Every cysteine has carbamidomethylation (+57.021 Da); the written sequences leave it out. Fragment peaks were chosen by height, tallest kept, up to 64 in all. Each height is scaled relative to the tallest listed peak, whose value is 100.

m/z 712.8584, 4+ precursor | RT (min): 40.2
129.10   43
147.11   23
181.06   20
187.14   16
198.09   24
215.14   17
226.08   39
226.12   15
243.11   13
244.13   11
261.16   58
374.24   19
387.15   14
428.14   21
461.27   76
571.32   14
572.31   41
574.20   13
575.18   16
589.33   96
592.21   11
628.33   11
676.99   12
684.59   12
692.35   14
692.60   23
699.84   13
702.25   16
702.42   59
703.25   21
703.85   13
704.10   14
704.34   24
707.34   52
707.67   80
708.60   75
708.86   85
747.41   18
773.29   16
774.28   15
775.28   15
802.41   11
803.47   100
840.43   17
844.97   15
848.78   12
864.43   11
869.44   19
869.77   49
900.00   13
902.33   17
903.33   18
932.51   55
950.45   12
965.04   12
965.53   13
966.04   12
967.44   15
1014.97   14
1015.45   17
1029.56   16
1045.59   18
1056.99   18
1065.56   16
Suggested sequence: QNSDM[Oxidation]QAELQKKQEELETLQSINK (near certain, 99%)
Modifications: oxidation on M5 | Monoisotopic mass: 2847.3920 Da | Cleavages seen: 14 of 23 | Observed mass: 2847.404 Da | Order taken from the database: Q1-N2, D4-M5, Q6-A7, L9-E15
Peak annotations: y1 = 147.11 | y2 = 261.16 | y3 = 374.24 | y4 = 461.27 | y5 = 589.33 | y6 = 702.42 | y7 = 803.47 | y8 = 932.51 | y9 = 1045.59 | y16++ = 965.04 | y17++ = 1029.56 | y21+++ = 840.43 | y22+++ = 869.44 | b2 = 243.11 | b5 = 592.21 | y1-H2O = 129.10 | y2-NH3 = 244.13 | y5-H2O = 571.32 | y5-NH3 = 572.31 | b2-NH3 = 226.08 | b4-NH3 = 428.14 | b5-H2O = 574.20 | b5-NH3 = 575.18 | b6-H2O = 702.25 | b7-H2O = 773.29 | b7-NH3 = 774.28 | b8-H2O = 902.33 | b16-NH3++ = 950.45 | b17-NH3++ = 1014.97 | prec-NH3++++ = 708.60 | internal-TL-CO = 187.14 | internal-TL = 215.14 | internal-QEE = 387.15 | prec-NH3++++ M+1 = 708.86 | b7-NH3 M+1 = 775.28 | y22+++ M+1 = 869.77 | b8-H2O M+1 = 903.33

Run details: Sample source (organism): Homo sapiens. Proteolysis was carried out with trypsin. The fragments were produced by HCD.